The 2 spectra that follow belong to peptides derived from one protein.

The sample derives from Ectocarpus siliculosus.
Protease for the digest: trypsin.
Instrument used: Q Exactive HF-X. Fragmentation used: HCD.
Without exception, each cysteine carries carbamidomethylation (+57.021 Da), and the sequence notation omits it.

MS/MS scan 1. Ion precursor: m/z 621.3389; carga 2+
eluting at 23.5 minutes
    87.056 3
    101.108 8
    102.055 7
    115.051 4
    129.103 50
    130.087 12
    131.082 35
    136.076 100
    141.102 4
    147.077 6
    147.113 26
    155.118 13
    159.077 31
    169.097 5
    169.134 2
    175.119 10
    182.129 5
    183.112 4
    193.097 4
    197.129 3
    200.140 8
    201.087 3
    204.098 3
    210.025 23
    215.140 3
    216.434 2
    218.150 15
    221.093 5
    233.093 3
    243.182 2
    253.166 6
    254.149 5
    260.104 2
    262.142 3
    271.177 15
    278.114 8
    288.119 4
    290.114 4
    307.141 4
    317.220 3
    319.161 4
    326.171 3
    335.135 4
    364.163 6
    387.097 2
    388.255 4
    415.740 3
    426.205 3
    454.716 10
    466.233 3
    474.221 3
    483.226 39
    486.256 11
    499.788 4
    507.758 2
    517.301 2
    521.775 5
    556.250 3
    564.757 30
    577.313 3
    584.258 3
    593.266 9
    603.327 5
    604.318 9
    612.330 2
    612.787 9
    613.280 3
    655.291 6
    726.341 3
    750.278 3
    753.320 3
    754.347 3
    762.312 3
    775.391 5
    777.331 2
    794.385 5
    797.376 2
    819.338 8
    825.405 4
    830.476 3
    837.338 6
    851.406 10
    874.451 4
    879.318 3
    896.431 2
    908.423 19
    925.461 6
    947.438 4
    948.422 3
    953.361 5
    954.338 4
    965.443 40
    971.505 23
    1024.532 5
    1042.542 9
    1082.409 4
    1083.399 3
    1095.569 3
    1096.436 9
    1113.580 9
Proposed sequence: KAAPVEEEAVAK
Estimated confidence: very high
Runners-up: -
Identified fragments:
* 147.113 = y1+
* 218.150 = y2+
* 317.220 = y3+
* 388.255 = y4+
* 517.301 = y5+
* 775.391 = y7+
* 874.451 = y8+
* 971.505 = y9+
* 486.256 = y9++
* 1042.542 = y10+
* 521.775 = y10++
* 1113.580 = y11+
* 200.140 = b2+
* 271.177 = b3+
* 925.461 = b9+
* 1024.532 = b10+
* 1095.569 = b11+
* 129.103 = y1-H2O+
* 130.087 = y1-NH3+
* 182.129 = b2-H2O+
* 183.112 = b2-NH3+
* 253.166 = b3-H2O+
* 254.149 = b3-NH3+
* 101.108 = a1+
* 243.182 = a3+
* 612.330 = p-H2O++
* 326.171 = internal PVE
* 584.258 = internal PVEEE
* 655.291 = internal PVEEEA
* 102.055 = imm(E)
Likely also present: GGYGGGGDRFGDK (2+, m/z 621.78): b2+ 115.051, y2+ 262.142, b3+ 278.114, y3+ 319.161, b4+ 335.135, y4+ 466.233, b9+ 777.331, y7+ 794.385, y8+ 851.406, y9+ 908.423, y10+ 965.443

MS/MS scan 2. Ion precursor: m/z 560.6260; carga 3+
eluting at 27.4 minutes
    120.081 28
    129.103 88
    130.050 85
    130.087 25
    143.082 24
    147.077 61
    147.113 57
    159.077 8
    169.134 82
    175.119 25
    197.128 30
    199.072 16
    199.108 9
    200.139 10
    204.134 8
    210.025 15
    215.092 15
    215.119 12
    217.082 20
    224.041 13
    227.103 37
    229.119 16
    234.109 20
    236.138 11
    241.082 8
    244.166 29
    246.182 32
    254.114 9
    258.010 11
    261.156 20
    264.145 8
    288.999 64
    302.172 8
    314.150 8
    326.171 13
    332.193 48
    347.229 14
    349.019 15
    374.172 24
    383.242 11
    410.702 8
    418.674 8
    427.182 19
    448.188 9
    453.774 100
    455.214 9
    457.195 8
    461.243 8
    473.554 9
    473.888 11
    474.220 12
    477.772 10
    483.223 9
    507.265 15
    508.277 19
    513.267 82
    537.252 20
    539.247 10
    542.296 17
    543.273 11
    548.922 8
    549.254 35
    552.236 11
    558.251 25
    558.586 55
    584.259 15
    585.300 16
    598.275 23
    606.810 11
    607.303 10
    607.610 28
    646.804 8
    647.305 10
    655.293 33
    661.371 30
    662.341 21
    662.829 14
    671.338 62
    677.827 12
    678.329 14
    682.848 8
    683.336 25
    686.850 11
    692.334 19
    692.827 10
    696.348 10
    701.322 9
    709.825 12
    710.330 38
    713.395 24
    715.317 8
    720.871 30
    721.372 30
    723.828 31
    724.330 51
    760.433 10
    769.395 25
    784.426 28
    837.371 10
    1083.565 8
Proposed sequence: AAPVEEEAVAKSDHVK
Estimated confidence: very high
Runners-up: -
Identified fragments:
* 147.113 = y1+
* 246.182 = y2+
* 383.242 = y3+
* 585.300 = y5+
* 713.395 = y6+
* 784.426 = y7+
* 477.772 = y9++
* 542.296 = y10++
* 606.810 = y11++
* 671.338 = y12++
* 720.871 = y13++
* 769.395 = y14++
* 513.267 = y14+++
* 143.082 = b2+
* 129.103 = y1-H2O+
* 130.087 = y1-NH3+
* 662.829 = y12-NH3++
* 721.372 = y13++ M+1

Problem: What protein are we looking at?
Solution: 40S ribosomal protein S8 (Esi_0108_0022, D7FHG3).

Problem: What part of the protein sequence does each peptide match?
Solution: KAAPVEEEAVAK (128-139), AAPVEEEAVAKSDHVK (129-144).

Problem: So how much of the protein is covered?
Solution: They account for 17 of the protein's 206 residues (8%).